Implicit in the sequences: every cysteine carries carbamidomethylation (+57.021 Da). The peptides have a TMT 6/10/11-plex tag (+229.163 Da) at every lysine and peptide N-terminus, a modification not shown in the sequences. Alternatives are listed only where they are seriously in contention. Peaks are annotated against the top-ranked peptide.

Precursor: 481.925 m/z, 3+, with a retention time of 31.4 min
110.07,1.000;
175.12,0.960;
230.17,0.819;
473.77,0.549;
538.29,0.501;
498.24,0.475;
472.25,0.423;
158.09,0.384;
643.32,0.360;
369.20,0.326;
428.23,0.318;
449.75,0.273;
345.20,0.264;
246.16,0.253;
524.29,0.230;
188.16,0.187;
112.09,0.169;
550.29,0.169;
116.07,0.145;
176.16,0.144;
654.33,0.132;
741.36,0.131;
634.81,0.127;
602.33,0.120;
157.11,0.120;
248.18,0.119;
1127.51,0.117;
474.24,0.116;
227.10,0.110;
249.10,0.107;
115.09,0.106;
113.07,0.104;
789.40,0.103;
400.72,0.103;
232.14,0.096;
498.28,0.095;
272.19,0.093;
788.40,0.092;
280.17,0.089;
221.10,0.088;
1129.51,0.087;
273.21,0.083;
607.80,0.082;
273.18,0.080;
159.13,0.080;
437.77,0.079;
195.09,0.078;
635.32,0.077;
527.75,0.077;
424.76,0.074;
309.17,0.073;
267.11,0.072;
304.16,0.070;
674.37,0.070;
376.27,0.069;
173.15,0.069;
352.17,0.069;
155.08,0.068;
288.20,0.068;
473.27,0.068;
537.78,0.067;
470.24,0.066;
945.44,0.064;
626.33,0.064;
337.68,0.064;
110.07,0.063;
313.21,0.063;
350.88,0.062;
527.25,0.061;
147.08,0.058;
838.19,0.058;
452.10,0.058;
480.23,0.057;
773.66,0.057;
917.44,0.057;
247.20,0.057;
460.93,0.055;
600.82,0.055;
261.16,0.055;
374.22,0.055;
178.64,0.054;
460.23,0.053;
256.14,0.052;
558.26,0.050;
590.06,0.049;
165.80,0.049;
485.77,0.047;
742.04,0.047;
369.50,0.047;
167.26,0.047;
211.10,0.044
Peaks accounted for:
175.12,y1 +R
232.14,y2 +G
369.20,y3 +H
498.24,y4 +E
485.77,y6^2 +KD
550.29,y7^2 +E
345.20,b1 +D
474.24,b2 +E
473.77,b4^2 +KD
538.29,b5^2 +E
157.11,y1-H2O
158.09,y1-NH3
352.17,y3-NH3
480.23,y4-H2O
602.33,int(EKD)
110.07,imm(H)
112.09,imm(R-NH3)
230.17,whole tag
Best match: DEKDEHGR
Probability: 0.99
Also possible: nothing close
PTMs: only the fixed ones
Calculated mass: 1442.7520 Da
Matched intensity: 47%
Bonds covered: 6 of 7
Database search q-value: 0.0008
Source protein: Heterogeneous nuclear ribonucleoprotein U-like protein 2 (HNRNPUL2, Q1KMD3)
Location: 205-212
Taxon: Homo sapiens
Observed mass: 1442.753 Da
Order taken from the database: K3-D4

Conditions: Origin (species): Homo sapiens. The sample: strain: MIA PaCa-2; material: cells. Proteins were digested with trypsin. Tandem mass spectra were obtained on Q Exactive.